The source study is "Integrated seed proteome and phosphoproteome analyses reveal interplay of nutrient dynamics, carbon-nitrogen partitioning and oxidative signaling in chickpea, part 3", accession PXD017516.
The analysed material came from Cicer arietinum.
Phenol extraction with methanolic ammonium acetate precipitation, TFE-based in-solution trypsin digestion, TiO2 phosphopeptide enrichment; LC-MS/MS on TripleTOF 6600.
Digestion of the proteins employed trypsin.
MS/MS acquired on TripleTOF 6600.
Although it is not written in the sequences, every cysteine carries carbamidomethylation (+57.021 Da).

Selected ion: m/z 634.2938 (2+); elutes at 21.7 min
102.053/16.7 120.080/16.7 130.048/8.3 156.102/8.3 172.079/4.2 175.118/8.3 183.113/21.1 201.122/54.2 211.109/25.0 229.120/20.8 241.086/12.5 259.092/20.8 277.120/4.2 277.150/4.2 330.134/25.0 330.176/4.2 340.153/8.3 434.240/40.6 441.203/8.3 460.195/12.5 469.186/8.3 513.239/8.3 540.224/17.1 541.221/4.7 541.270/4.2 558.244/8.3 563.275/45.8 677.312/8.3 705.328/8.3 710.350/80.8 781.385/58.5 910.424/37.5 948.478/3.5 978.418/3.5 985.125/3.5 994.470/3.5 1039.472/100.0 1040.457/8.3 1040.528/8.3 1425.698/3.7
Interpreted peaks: 175.118 y1 +R, 434.240 y4 +TSA, 563.275 y5 +E, 710.350 y6 +F, 781.385 y7 +A, 910.424 y8 +E, 1039.472 y9 +E, 229.120 b2 +EV, 558.244 b5 +EEA, 211.109 b2-H2O, 340.153 b3-H2O, 469.186 b4-H2O, 540.224 b5-H2O, 201.122 a2, 259.092 internal-EE, 277.120 internal-FE, 120.080 Imm-F
Peptide call: EVEEAFETSAR, 99%
PTMs: none; Chemical formula: C53H82N14O22; Explained intensity: 74%; Bonds covered: 7 of 10; Order not fixed by the main ion series: E1-V2, T8-A10